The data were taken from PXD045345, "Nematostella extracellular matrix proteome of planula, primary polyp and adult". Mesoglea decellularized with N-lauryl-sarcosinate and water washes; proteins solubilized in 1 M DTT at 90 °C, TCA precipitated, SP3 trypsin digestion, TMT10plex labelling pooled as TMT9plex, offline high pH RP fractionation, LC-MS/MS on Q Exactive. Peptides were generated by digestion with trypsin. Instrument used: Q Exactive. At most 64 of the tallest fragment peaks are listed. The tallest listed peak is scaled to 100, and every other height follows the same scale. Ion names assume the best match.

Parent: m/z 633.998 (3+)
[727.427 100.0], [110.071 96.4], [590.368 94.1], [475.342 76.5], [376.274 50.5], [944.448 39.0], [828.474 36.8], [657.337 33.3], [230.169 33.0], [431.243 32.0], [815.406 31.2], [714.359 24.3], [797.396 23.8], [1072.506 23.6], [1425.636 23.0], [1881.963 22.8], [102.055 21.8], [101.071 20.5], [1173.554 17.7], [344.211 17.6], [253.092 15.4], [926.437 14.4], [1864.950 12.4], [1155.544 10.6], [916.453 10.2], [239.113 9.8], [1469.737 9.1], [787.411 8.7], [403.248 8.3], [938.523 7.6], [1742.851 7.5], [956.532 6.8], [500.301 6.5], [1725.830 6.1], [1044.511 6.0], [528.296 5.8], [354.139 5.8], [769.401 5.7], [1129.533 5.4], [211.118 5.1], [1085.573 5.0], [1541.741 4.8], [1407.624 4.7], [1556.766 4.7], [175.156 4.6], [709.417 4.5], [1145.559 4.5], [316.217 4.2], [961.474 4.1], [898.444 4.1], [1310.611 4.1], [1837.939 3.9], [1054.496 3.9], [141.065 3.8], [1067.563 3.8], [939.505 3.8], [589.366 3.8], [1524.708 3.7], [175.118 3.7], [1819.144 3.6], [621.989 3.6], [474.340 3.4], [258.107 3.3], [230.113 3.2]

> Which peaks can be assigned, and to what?
376.27 → y_1 +K[TMT6plex]
475.34 → y_2 +V
590.37 → y_3 +D
727.43 → y_4 +H
828.47 → y_5 +T
956.53 → y_6 +Q
1085.57 → y_7 +E
1469.74 → y_11
1556.77 → y_12 +S
344.21 → b_1 +[TMT6plex]-N
431.24 → b_2 +S
528.30 → b_3 +P
657.34 → b_4 +E
714.36 → b_5 +G
815.41 → b_6 +T
944.45 → b_7 +E
1072.51 → b_8 +Q
1173.55 → b_9 +T
1310.61 → b_10 +H
1425.64 → b_11 +D
1524.71 → b_12 +V
709.42 → y_4-H2O
938.52 → y_6-H2O
939.51 → y_6-NH3
1067.56 → y_7-H2O
797.40 → b_6-H2O
926.44 → b_7-H2O
1054.50 → b_8-H2O
1155.54 → b_9-H2O
1407.62 → b_11-H2O
316.22 → a_1
403.25 → a_2
500.30 → a_3
787.41 → a_6
916.45 → a_7
1044.51 → a_8
1145.56 → a_9
211.12 → int(TH-CO)
230.11 → int(QT)
239.11 → int(TH)
253.09 → int(HD)
258.11 → int(EQ)
354.14 → int(THD)
101.07 → Imm-Q
102.06 → Imm-E
110.07 → Imm-H
230.17 → tag ion

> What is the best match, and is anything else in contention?
[TMT6plex]-NSPEGTEQTHDVK[TMT6plex]
Chance of being right: 99%

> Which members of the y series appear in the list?
y1, y2, y3, y4, y5, y6, y7, y11 and y12.